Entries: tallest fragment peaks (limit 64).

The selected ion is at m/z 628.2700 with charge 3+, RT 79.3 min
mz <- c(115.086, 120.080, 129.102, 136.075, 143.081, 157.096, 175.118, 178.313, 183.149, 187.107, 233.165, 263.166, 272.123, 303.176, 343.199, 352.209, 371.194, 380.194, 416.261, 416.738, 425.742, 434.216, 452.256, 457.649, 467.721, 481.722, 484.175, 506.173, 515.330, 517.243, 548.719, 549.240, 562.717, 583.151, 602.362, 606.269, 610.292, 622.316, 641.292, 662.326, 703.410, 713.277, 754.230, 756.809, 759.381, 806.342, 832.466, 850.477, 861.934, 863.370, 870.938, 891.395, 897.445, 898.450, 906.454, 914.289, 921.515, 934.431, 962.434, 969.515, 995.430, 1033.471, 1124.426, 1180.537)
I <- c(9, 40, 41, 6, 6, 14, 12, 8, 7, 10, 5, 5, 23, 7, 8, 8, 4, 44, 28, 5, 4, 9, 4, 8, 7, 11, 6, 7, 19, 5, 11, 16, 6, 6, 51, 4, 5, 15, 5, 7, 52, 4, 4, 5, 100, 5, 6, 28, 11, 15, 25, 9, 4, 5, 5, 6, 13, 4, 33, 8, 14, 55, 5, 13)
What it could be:
  GVDVNNFDPIPLDQMR, carrying an iron(III) ion in place of three protons (+52.911 Da) at an undetermined site: 90%
Neutral mass: 1881.788 Da
Peak annotations:
175.118: y1
434.216: y3
549.240: y4
662.326: y5
759.381: y6
380.194: y6^2
969.515: y8
756.809: y12^2
806.342: y13^2
157.096: b2
272.123: b3
371.194: b4
914.289: b8
1124.426: b10
129.102: a2
343.199: a4
120.080: immonium F

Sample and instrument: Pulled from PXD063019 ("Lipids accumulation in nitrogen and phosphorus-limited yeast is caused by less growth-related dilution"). The study covers Yarrowia lipolytica and Rhodotorula toruloides. Sample conditions: strain: IFO0880; material: cells; method: label-free data-dependent acquisition, Orbitrap Fusion Lumos. The protease used was trypsin. The fragmentation method was HCD.